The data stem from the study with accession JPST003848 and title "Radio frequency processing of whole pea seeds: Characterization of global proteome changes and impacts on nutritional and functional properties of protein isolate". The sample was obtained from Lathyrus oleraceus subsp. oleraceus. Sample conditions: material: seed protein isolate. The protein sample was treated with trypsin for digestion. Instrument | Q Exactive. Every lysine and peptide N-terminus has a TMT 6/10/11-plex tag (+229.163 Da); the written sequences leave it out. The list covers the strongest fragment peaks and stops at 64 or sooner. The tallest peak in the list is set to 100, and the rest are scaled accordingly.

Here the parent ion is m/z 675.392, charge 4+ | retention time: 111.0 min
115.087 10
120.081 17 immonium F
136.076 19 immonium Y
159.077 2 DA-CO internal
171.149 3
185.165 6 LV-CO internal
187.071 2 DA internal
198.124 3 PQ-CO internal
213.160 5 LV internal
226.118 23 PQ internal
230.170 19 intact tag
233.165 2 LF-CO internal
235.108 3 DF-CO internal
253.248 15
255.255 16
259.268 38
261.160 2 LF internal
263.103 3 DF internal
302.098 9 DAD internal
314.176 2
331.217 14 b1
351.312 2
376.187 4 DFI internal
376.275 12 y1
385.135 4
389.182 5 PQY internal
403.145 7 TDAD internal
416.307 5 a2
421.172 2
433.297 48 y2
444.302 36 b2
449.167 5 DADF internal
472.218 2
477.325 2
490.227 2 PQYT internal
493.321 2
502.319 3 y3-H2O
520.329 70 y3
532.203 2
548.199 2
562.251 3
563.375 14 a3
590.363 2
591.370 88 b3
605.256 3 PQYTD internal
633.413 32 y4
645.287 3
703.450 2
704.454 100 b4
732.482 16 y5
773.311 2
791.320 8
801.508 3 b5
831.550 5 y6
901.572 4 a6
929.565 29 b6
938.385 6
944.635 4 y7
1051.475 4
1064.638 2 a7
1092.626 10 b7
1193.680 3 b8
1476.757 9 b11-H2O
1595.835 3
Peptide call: TLFLPQYTDADFILVVLSGK
Confidence: 50%
Close rivals: TIFLPQYTDADFILVVLSGK [50%]
Measured neutral mass: 2697.539 Da